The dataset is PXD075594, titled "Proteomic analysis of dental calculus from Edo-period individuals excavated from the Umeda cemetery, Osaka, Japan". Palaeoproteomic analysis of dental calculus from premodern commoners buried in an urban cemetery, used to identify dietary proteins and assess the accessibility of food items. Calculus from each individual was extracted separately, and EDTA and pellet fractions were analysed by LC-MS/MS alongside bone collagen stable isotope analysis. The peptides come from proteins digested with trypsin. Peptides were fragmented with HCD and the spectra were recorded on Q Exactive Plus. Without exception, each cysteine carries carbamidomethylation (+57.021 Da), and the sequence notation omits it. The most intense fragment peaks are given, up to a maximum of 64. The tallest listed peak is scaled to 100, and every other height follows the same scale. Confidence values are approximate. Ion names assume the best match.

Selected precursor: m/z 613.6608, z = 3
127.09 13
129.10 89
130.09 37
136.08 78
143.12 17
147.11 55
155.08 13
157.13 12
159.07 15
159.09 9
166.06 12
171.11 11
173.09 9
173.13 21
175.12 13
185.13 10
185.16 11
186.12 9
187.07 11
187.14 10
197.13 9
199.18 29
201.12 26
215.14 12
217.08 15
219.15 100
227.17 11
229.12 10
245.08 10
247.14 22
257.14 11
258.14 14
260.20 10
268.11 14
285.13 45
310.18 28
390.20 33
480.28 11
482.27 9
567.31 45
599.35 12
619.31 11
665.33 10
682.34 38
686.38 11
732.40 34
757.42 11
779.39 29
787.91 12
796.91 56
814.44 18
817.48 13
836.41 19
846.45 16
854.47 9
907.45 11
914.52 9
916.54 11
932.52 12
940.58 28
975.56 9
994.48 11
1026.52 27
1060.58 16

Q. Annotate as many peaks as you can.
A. 147.11 -> y1 +K; 310.18 -> y2 +Y; 480.28 -> y4 +GL; 567.31 -> y5 +S; 682.34 -> y6 +N[+0.9840]; 779.39 -> y7 +P; 390.20 -> y7++; 836.41 -> y8 +G; 907.45 -> y9 +A; 994.48 -> y10 +S; 796.91 -> y15++; 846.45 -> y16++ +V; 247.14 -> b2 +FV; 619.31 -> b5 +ESR; 732.40 -> b6 +L; 932.52 -> b8 +LS; 1060.58 -> b10 +AG; 129.10 -> y1-H2O; 130.09 -> y1-NH3; 787.91 -> y15-H2O++; 219.15 -> a2; 127.09 -> int(GP-CO); 143.12 -> int(GL-CO); 155.08 -> int(GP); 159.07 -> int(SA); 171.11 -> int(GL); 173.13 -> int(LS-CO); 199.18 -> int(LL-CO); 201.12 -> int(LS); 217.08 -> int(ES); 227.17 -> int(LL); 229.12 -> int(VE); 258.14 -> int(SGL); 136.08 -> immonium Y

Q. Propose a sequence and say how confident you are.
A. FVESRLLSAGPN[+0.9840]SGLYK
Est. probability: 99%